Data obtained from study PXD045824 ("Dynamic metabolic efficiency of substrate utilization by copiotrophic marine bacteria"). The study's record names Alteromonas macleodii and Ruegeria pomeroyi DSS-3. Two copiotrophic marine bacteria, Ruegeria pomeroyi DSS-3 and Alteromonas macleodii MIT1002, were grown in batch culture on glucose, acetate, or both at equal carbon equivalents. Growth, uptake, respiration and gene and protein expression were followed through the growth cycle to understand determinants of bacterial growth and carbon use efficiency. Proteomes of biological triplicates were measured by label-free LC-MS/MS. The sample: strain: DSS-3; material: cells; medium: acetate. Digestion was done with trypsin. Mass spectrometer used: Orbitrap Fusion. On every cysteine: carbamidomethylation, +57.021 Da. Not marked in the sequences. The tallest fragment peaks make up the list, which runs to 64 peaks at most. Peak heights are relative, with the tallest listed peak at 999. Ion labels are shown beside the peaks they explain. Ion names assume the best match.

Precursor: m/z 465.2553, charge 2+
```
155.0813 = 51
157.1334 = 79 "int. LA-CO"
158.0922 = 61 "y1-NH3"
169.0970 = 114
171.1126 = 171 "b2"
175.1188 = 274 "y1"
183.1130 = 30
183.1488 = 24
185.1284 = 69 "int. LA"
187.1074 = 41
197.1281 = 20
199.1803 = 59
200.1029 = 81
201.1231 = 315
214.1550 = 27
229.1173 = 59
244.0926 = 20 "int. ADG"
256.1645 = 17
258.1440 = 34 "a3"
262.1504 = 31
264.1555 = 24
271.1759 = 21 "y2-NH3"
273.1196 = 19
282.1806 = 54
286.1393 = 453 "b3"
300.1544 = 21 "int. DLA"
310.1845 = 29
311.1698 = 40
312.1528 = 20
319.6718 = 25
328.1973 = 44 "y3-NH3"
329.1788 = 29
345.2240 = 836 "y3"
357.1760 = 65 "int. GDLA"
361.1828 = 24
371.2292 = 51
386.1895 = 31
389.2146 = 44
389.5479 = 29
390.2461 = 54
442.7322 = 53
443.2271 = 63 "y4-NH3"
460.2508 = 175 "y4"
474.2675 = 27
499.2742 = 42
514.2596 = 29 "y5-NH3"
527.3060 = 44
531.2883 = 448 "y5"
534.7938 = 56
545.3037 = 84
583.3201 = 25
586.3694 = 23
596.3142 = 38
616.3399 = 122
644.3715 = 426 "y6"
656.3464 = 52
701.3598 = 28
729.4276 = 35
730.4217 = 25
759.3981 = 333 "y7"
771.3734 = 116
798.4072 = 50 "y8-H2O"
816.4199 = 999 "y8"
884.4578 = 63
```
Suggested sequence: IGDLADGIR - 99%
Calculated mass: 928.4978 Da
Precursor error: -1.9 ppm
Intensity explained: 68%
Bond coverage: 7 of 8
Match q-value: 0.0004
Taxon: Ruegeria pomeroyi
Precursor neutral mass: 928.496 Da
Likely interfering peptide: DLPALIDEHKSR (3+), giving b2 229.1173, y2 262.1504, y3 390.2461, y4 527.3060, y5 656.3464, y6 771.3734, y7 884.4578